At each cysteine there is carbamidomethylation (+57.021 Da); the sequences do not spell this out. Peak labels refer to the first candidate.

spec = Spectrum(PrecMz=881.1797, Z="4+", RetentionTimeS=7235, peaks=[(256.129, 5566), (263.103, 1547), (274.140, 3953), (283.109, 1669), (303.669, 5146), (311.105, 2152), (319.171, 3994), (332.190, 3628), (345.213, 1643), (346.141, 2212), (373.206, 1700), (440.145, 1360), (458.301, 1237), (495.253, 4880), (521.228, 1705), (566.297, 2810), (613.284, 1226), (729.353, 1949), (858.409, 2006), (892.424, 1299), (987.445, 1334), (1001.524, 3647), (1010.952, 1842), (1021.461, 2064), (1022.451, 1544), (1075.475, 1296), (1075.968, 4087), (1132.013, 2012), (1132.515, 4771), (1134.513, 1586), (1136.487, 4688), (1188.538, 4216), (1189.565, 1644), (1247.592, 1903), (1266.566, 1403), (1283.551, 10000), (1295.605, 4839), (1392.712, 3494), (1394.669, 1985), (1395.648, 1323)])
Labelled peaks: 319.171 (y3), 521.228 (y5), 858.409 (y8), 987.445 (y9), 1134.513 (y10), 1247.592 (y11), 1394.669 (y12), 1010.952 (y18++), 1075.475 (y19++), 1132.013 (y20++), 1188.538 (y21++), 274.140 (b3), 373.206 (b4), 256.129 (b3-H2O), 345.213 (a4), 1132.515 (y20++ isotope)
Matches:
- TTAVLFGDGAGGVLLEADSSEHFLFESIHSDGSR	probable
PTMs: none
Molecular formula: C154H233N41O54
Theoretical neutral mass: 3520.6747 Da
Protein: Beta-ketoacyl-[acyl-carrier-protein] synthase III (fabH, Q8DSN2)
Protein positions: 152-185
Likely interfering peptide: M[Oxidation]YESSPVAFDTIFDEYYAYGQK (3+, m/z 880.72): 311.105 (b2), 332.190 (y3), 440.145 (b3), 495.253 (y4), 729.353 (y6), 1021.461 (y8), 1136.487 (y9), 1283.551 (y10)

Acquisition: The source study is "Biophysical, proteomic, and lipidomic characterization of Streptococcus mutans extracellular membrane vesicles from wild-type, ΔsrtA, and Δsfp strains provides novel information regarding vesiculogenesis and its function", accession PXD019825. Species sampled: Streptococcus mutans serotype C. Sample conditions: material: cytoplasmic membrane; medium: Terleckyj defined medium; genotype: wild type. Digestion: trypsin. Tandem mass spectra were obtained on Q Exactive HF.